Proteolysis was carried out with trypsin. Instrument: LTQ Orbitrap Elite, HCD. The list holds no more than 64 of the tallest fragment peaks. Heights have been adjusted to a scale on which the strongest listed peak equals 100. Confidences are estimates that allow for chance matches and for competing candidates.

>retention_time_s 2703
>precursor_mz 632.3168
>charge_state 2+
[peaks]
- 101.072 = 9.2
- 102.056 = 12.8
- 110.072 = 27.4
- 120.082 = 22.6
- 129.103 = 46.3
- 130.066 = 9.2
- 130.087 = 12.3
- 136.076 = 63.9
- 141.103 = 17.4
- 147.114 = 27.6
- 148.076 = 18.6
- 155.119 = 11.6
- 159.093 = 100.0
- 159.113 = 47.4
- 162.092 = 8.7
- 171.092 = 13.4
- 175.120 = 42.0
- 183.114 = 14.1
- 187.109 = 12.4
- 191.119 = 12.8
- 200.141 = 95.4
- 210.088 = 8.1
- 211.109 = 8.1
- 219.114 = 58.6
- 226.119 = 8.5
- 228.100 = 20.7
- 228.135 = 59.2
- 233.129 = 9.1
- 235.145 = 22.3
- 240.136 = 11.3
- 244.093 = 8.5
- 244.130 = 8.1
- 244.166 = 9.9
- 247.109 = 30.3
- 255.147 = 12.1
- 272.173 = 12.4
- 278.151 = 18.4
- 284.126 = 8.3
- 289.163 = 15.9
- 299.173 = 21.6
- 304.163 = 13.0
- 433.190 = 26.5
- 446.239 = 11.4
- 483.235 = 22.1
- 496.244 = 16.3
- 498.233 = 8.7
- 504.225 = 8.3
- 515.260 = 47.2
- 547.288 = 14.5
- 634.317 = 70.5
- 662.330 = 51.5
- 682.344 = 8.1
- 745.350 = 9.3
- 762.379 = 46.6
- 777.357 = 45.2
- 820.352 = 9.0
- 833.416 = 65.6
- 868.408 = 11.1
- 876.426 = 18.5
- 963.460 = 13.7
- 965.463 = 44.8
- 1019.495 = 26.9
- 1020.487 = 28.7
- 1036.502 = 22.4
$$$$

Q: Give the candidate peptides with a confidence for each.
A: NIAPGESVYGEK
Confidence in the match: confident

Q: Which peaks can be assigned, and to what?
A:
102.056: Imm-E
129.103: y1-H2O
130.087: y1-NH3
136.076: Imm-Y
147.114: y1
200.141: a2
211.109: b2-NH3
226.119: internal APG
228.135: b2
284.126: internal PGE
299.173: b3
483.235: y9²⁺
496.244: y4
682.344: y6
868.408: y8
965.463: y9
1036.502: y10